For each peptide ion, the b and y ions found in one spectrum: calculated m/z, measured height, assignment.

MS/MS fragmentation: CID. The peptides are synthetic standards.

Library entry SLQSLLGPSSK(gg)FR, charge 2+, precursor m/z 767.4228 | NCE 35
322.187 <0.02> y2
329.182 <0.04> b3
416.214 <0.02> b4
503.277 <0.01> y8^2
529.298 <0.08> b5
559.819 <0.01> y9^2
564.325 <0.04> y3
603.336 <0.02> y10^2
642.382 <0.14> b6
651.357 <0.03> y4
667.365 <0.08> y11^2
699.404 <0.09> b7
723.907 <0.03> y12^2
738.389 <0.09> y5
835.442 <0.46> y6
883.488 <0.01> b9
892.464 <1.00> y7
970.520 <0.01> b10
1005.548 <0.47> y8
1118.632 <0.05> y9
1205.664 <0.06> y10
1212.658 <0.01> b11
1359.727 <0.02> b12

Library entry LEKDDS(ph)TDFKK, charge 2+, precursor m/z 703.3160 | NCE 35
243.134 <0.04> b2
275.208 <0.09> y2
371.229 <0.08> b3
403.178 <0.03> y6^2
422.276 <0.58> y3
486.256 <0.54> b4
492.682 <0.01> b8^2
537.303 <0.15> y4
566.216 <0.10> b9^2
582.253 <0.99> y9^2
601.283 <1.00> b5
630.263 <0.24> b10^2
638.351 <0.34> y5
646.774 <0.22> y10^2
768.281 <0.05> b6
805.349 <0.68> y6
869.329 <0.07> b7
920.376 <0.14> y7
984.356 <0.47> b8
1035.403 <0.35> y8
1131.424 <0.10> b9
1163.498 <0.06> y9
1259.519 <0.46> b10

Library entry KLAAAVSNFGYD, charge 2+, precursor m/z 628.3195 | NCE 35
242.186 <0.02> b2
297.108 <0.12> y2
313.223 <0.07> b3
354.130 <0.07> y3
378.224 <0.03> b8^2
384.261 <0.10> b4
455.298 <0.29> b5
480.269 <0.04> b10^2
501.198 <0.14> y4
554.366 <1.00> b6
561.801 <0.89> b11^2
615.241 <0.13> y5
641.398 <0.11> b7
702.273 <0.71> y6
755.441 <0.14> b8
801.341 <0.23> y7
872.378 <0.08> y8
902.509 <0.26> b9
943.416 <0.09> y9
959.531 <0.35> b10
1014.453 <0.08> y10
1122.594 <0.04> b11

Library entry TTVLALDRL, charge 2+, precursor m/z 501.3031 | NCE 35
203.103 <0.16> b2
288.203 <0.09> y2
302.171 <0.19> b3
400.255 <0.16> y7^2
403.230 <0.42> y3
415.255 <0.44> b4
435.756 <0.74> b8^2
450.779 <0.14> y8^2
486.292 <0.47> b5
516.314 <0.70> y4
587.351 <1.00> y5
599.376 <0.16> b6
700.435 <0.81> y6
714.403 <0.07> b7
799.504 <0.60> y7
870.504 <0.35> b8

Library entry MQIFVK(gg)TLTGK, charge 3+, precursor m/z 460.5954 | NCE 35
147.113 <0.02> y1
204.134 <0.17> y2
260.106 <0.55> b2
305.182 <0.46> y3
373.190 <0.32> b3
381.229 <0.86> y6^2
418.266 <0.34> y4
430.764 <0.60> y7^2
481.760 <0.02> b7^2
504.298 <0.41> y8^2
519.314 <1.00> y5
520.259 <0.48> b4
538.302 <0.03> b8^2
560.840 <1.00> y9^2
588.826 <0.07> b9^2
617.337 <0.24> b10^2
619.327 <0.55> b5
624.869 <0.36> y10^2
761.452 <0.12> y6
860.520 <0.06> y7
861.465 <0.04> b6
1007.588 <0.01> y8

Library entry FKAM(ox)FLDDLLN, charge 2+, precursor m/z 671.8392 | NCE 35
246.145 <0.13> y2
276.171 <0.09> b2
347.208 <0.04> b3
359.229 <0.04> y3
474.256 <0.07> y4
492.728 <0.02> b8^2
494.243 <0.22> b4
549.270 <0.28> b9^2
589.283 <0.17> y5
598.305 <0.07> y10^2
605.812 <1.00> b10^2
641.312 <0.35> b5
702.367 <0.10> y6
754.396 <0.44> b6
849.435 <0.22> y7
869.423 <0.33> b7
984.450 <0.15> b8
996.471 <0.04> y8
1067.508 <0.13> y9
1097.534 <0.62> b9
1210.618 <0.96> b10

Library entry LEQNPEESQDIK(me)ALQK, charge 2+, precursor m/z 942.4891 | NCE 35
275.171 <0.02> y2
371.193 <0.04> b3
388.255 <0.04> y3
459.293 <0.13> y4
485.235 <0.11> b4
522.806 <0.01> y9^2
582.288 <0.03> b5
587.327 <0.01> y10^2
601.403 <0.17> y5
700.375 <0.24> y12^2
711.331 <0.04> b6
714.487 <0.67> y6
748.865 <0.14> b13^2
757.396 <0.24> y13^2
805.407 <0.04> b14^2
821.426 <0.24> y14^2
829.514 <0.14> y7
840.373 <0.15> b7
869.436 <0.11> b15^2
885.947 <0.09> y15^2
927.405 <0.04> b8
957.573 <0.09> y8
1044.605 <0.45> y9
1055.464 <0.02> b9
1170.491 <0.31> b10
1173.647 <0.24> y10
1283.575 <0.13> b11
1302.690 <0.09> y11
1399.743 <1.00> y12
1425.686 <0.05> b12
1496.723 <0.14> b13
1513.786 <0.09> y13
1609.807 <0.28> b14
1737.865 <0.02> b15

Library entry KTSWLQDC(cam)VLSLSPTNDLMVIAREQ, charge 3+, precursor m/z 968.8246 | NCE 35
358.208 <0.01> y6^2
372.706 <0.02> b6^2
432.220 <0.26> y3
503.261 <0.64> b4
510.234 <0.03> b8^2
559.769 <0.03> b9^2
616.345 <1.00> b5
645.330 <0.04> y11^2
659.827 <0.03> b11^2
693.856 <0.76> y12^2
715.410 <0.56> y6
716.369 <0.22> b12^2
737.372 <0.43> y13^2
744.404 <0.08> b6
759.885 <0.24> b13^2
793.914 <0.14> y14^2
808.411 <0.12> b14^2
837.430 <0.28> y15^2
846.450 <0.40> y7
859.431 <0.17> b7
893.972 <0.24> y16^2
915.956 <0.16> b16^2
943.506 <0.11> y17^2
959.534 <0.27> y8
973.470 <0.02> b17^2
1019.461 <0.04> b8
1023.522 <0.06> y18^2
1030.012 <0.12> b18^2
1074.561 <0.13> y9
1081.035 <0.07> y19^2
1095.532 <0.22> b19^2
1118.530 <0.19> b9
1145.064 <0.59> y20^2
1188.604 <0.10> y10
1201.608 <0.63> y21^2
1231.614 <0.28> b10
1237.127 <0.32> b22^2
1289.652 <0.08> y11
1294.646 <0.04> y22^2
1315.177 <0.96> b23^2
1318.646 <0.10> b11
1338.162 <0.05> y23^2
1379.699 <0.76> b24^2
1386.705 <0.77> y12
1388.686 <0.10> y24^2
1431.730 <0.25> b12
1473.737 <0.35> y13
1518.762 <0.31> b13
1586.821 <0.03> y14
1673.853 <0.07> y15
1786.937 <0.02> y16

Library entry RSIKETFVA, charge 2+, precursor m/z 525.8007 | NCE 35
189.123 <0.08> y2
244.140 <0.04> b2
307.685 <0.08> b5^2
336.192 <0.04> y3
357.224 <0.54> b3
358.208 <0.18> b6^2
431.743 <0.36> b7^2
437.239 <0.06> y4
481.277 <1.00> b8^2
485.319 <0.44> b4
614.362 <0.48> b5
694.377 <0.02> y6
715.410 <0.20> b6
862.478 <0.28> b7